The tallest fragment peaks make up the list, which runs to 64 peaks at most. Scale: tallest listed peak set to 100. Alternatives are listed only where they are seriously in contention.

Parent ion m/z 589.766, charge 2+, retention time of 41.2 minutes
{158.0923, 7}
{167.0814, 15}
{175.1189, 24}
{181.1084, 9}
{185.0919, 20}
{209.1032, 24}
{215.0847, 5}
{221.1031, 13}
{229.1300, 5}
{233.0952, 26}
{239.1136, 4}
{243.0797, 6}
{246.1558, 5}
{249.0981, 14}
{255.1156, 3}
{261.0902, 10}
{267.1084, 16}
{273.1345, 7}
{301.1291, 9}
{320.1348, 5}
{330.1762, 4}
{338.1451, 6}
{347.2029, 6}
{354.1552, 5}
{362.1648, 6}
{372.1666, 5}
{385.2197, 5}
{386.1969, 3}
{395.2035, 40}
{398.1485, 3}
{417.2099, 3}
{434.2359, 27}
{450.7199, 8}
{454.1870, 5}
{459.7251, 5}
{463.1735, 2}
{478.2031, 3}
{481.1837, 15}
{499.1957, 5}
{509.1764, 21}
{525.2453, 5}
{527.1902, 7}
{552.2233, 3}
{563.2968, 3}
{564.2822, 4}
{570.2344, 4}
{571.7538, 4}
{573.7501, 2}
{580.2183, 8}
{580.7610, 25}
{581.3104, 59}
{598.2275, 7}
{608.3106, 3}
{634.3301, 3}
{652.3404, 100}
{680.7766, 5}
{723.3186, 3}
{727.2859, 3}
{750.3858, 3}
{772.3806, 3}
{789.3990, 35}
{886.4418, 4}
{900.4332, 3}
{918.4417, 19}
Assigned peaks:
* 175.1189 = y1
* 246.1558 = y2
* 347.2029 = y3
* 434.2359 = y4
* 652.3404 = y6
* 789.3990 = y7
* 395.2035 = y7++
* 918.4417 = y8
* 459.7251 = y8++
* 525.2453 = y9++
* 261.0902 = b2
* 527.1902 = b4
* 598.2275 = b5
* 158.0923 = y1-NH3
* 229.1300 = y2-NH3
* 330.1762 = y3-NH3
* 417.2099 = y4-NH3
* 563.2968 = y5-H2O
* 564.2822 = y5-NH3
* 634.3301 = y6-H2O
* 772.3806 = y7-NH3
* 386.1969 = y7-H2O++
* 900.4332 = y8-H2O
* 450.7199 = y8-H2O++
* 243.0797 = b2-H2O
* 509.1764 = b4-H2O
* 580.2183 = b5-H2O
* 727.2859 = b6-H2O
* 233.0952 = a2
* 499.1957 = a4
* 570.2344 = a5
* 580.7610 = precursor-H2O++
* 181.1084 = internal-HA-CO
* 209.1032 = internal-HA
* 239.1136 = internal-EH-CO
* 249.0981 = internal-EH-H2O
* 267.1084 = internal-EH
* 320.1348 = internal-EHA-H2O
* 338.1451 = internal-EHA
* 398.1485 = internal-MEH
Likeliest peptide: EMEHAFSTAR
Estimated probability: 99%
PTMs: none
Intensity explained: 72%
Bonds covered: 9 of 9
Taxon: Ruegeria pomeroyi
Neutral mass: 1177.517 Da
Stretches of unproven order: none

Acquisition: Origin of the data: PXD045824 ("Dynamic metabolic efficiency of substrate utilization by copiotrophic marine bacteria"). The study covers Alteromonas macleodii and Ruegeria pomeroyi DSS-3. Digestion was done with trypsin. The spectra were recorded on Orbitrap Fusion.